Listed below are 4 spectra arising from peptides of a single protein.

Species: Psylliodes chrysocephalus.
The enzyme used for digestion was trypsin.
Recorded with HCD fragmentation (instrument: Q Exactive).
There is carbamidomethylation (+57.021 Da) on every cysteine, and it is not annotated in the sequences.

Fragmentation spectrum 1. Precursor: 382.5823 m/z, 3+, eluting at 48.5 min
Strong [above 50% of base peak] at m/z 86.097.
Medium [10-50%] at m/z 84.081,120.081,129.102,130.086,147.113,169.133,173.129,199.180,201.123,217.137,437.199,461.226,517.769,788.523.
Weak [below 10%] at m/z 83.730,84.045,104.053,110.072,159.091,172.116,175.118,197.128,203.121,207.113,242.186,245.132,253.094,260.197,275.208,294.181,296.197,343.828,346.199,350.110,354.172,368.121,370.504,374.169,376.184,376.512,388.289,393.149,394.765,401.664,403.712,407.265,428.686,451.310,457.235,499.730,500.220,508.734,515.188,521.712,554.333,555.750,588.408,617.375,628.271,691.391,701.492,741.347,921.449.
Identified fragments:
| m/z | ion |
|---|---|
| 147.113 | y1 +K |
| 275.208 | y2 +K |
| 388.289 | y3 +L |
| 588.408 | y5 +SL |
| 701.492 | y6 +L |
| 788.523 | y7 +S |
| 394.765 | y7 2+ |
| 451.310 | y8 2+ +L |
| 245.132 | b2 +LM |
| 129.102 | y1-H2O |
| 130.086 | y1-NH3 |
| 217.137 | a2 |
| 84.081 | imm. K-NH3 |
| 86.097 | imm. L/I |
| 104.053 | imm. M |
Leading candidate: LMLSLSLLKK
How sure: near certain

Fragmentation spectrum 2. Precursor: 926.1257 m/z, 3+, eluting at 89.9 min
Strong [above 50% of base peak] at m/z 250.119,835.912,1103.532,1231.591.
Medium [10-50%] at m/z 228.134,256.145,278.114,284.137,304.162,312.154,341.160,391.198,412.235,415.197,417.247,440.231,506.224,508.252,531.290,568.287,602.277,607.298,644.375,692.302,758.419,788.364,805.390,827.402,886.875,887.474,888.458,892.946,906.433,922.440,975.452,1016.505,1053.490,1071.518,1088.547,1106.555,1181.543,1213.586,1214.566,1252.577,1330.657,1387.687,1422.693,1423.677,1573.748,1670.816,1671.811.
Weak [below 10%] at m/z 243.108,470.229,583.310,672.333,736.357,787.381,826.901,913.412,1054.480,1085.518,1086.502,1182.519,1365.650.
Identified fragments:
| m/z | ion |
|---|---|
| 304.162 | y2 +ER |
| 417.247 | y3 +L |
| 531.290 | y4 +N |
| 644.375 | y5 +L |
| 758.419 | y6 +N |
| 1016.505 | y8 +EE |
| 1103.532 | y9 +S |
| 1231.591 | y10 +Q |
| 1330.657 | y11 +V |
| 1387.687 | y12 +G |
| 1573.748 | y13 +W |
| 787.381 | y13 2+ |
| 1670.816 | y14 +P |
| 835.912 | y14 2+ |
| 278.114 | b2 +NY |
| 391.198 | b3 +L |
| 506.224 | b4 +D |
| 692.302 | b5 +W |
| 805.390 | b6 +L |
| 906.433 | b7 +T |
| 1106.555 | b9 +SL |
| 1085.518 | y9-H2O |
| 1086.502 | y9-NH3 |
| 1213.586 | y10-H2O |
| 1214.566 | y10-NH3 |
| 607.298 | y10-H2O 2+ |
| 826.901 | y14-H2O 2+ |
| 827.402 | y14-NH3 2+ |
| 788.364 | b6-NH3 |
| 975.452 | b8-H2O |
| 1088.547 | b9-H2O |
| 250.119 | a2 |
| 228.134 | VQ internal |
| 256.145 | PW-CO internal |
| 284.137 | PW internal |
| 341.160 | PWG internal |
| 415.197 | LDW internal |
| 440.231 | PWGV internal |
| 568.287 | PWGVQ internal |
| 1671.811 | y14 13C |
Leading candidate: NYLDWLTSLPWGVQSEENLNLER
How sure: near certain

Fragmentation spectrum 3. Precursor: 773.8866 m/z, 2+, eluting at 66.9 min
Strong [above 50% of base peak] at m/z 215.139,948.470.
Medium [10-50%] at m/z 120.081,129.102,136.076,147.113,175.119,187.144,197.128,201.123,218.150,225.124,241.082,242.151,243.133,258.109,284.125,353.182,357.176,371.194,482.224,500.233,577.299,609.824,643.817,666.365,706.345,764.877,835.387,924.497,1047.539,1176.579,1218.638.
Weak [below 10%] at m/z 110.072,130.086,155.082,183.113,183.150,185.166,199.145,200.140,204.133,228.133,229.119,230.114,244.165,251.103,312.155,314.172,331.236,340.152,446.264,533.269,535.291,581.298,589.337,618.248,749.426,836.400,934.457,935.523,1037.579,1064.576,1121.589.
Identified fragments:
| m/z | ion |
|---|---|
| 147.113 | y1 +K |
| 218.150 | y2 +A |
| 331.236 | y3 +I |
| 446.264 | y4 +D |
| 577.299 | y5 +M |
| 706.345 | y6 +E |
| 835.387 | y7 +E |
| 948.470 | y8 +L |
| 1047.539 | y9 +V |
| 1176.579 | y10 +E |
| 243.133 | b2 +EL |
| 371.194 | b3 +Q |
| 500.233 | b4 +E |
| 129.102 | y1-H2O |
| 130.086 | y1-NH3 |
| 200.140 | y2-H2O |
| 201.123 | y2-NH3 |
| 643.817 | y11-H2O 2+ |
| 225.124 | b2-H2O |
| 353.182 | b3-H2O |
| 482.224 | b4-H2O |
| 581.298 | b5-H2O |
| 215.139 | a2 |
| 764.877 | precursor-H2O 2+ |
| 229.119 | EV internal |
| 230.114 | QE-CO internal |
| 242.151 | LQ internal |
| 258.109 | QE internal |
| 357.176 | QEV internal |
Leading candidate: ELQEVLEEMDIAK
How sure: near certain

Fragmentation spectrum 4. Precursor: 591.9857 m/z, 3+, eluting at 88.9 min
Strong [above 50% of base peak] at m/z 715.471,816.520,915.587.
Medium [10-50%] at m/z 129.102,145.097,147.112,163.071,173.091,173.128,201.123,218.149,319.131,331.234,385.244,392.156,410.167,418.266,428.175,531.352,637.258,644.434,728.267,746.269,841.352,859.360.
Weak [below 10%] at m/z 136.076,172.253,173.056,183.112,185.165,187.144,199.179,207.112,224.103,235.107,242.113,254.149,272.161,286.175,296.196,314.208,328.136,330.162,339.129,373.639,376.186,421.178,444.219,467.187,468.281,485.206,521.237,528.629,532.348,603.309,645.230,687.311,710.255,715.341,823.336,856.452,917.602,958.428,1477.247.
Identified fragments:
| m/z | ion |
|---|---|
| 147.112 | y1 +K |
| 218.149 | y2 +A |
| 331.234 | y3 +L |
| 418.266 | y4 +S |
| 531.352 | y5 +L |
| 644.434 | y6 +L |
| 715.471 | y7 +A |
| 816.520 | y8 +T |
| 915.587 | y9 +V |
| 173.056 | b2 +DG |
| 428.175 | b5 +PSA |
| 645.230 | b7 +GC |
| 859.360 | b9 +TI |
| 958.428 | b10 +V |
| 129.102 | y1-H2O |
| 201.123 | y2-NH3 |
| 314.208 | y3-NH3 |
| 339.129 | b4-H2O |
| 410.167 | b5-H2O |
| 467.187 | b6-H2O |
| 728.267 | b8-H2O |
| 841.352 | b9-H2O |
| 242.113 | a3 |
| 145.097 | TA-CO internal |
| 173.091 | TA internal |
| 254.149 | VTA-H2O internal |
| 272.161 | VTA internal |
| 286.175 | TAL internal |
| 385.244 | IVTA internal |
Leading candidate: DGPSAGCTIVTALLSLAK
How sure: near certain

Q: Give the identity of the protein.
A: Lon protease homolog (PSYICH_LOCUS650, A0A9P0G7C0).

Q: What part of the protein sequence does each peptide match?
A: ELQEVLEEMDIAK (74-86), LMLSLSLLKK (88-97), NYLDWLTSLPWGVQSEENLNLER (189-211), DGPSAGCTIVTALLSLAK (578-595).

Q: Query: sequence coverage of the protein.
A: 64 of its 683 residues (9%).